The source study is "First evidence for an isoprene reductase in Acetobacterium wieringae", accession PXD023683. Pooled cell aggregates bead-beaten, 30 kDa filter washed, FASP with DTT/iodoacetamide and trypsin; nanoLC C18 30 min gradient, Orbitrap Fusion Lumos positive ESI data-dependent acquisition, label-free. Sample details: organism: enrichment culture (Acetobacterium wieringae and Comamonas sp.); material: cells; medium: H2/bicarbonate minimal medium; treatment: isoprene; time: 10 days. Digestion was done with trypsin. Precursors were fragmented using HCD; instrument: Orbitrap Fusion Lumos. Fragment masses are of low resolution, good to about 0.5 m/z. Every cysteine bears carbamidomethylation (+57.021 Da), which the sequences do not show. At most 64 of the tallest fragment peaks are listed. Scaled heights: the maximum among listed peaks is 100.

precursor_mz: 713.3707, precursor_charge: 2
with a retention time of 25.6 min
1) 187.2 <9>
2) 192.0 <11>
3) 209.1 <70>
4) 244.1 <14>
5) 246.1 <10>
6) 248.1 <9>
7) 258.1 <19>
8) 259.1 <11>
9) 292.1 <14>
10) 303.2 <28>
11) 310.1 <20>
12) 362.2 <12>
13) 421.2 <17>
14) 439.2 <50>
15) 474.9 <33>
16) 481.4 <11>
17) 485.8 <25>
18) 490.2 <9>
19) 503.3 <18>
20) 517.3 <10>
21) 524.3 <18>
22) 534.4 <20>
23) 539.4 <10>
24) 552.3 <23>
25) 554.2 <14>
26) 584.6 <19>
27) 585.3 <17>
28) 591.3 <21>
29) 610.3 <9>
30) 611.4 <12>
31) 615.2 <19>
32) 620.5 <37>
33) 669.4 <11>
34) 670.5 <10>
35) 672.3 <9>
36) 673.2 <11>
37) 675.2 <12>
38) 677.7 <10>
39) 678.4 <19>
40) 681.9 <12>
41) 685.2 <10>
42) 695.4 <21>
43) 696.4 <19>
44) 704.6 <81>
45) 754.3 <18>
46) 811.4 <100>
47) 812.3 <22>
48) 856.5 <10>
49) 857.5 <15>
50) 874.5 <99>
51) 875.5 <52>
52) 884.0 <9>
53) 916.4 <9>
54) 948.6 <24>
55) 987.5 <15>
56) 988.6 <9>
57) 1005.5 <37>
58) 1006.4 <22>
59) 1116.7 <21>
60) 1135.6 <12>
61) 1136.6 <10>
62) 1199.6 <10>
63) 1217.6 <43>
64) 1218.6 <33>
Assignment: AHTEIPSVTQNTK
Match probability: 0.99
Chemical formula: C60H100N18O22
Mass error: +0.6 ppm
Explained intensity: 44%
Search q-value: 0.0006
Precursor neutral mass: 1424.727 Da
Order not shown by the fragments: A1-H2, P6-V8, T12-K13
Assigned peaks: 209.1 [b2], 248.1 [y2], 292.1 [b3-H2O], 310.1 [b3], 362.2 [y3], 421.2 [b4-H2O], 439.2 [b4], 490.2 [y4], 524.3 [a5], 552.3 [b5], 591.3 [y5], 704.6 [precursor-H2O++], 856.5 [y8-H2O], 874.5 [y8], 875.5 [y8 isotope], 987.5 [y9], 988.6 [y9 isotope], 1116.7 [y10], 1217.6 [y11], 1218.6 [y11 isotope]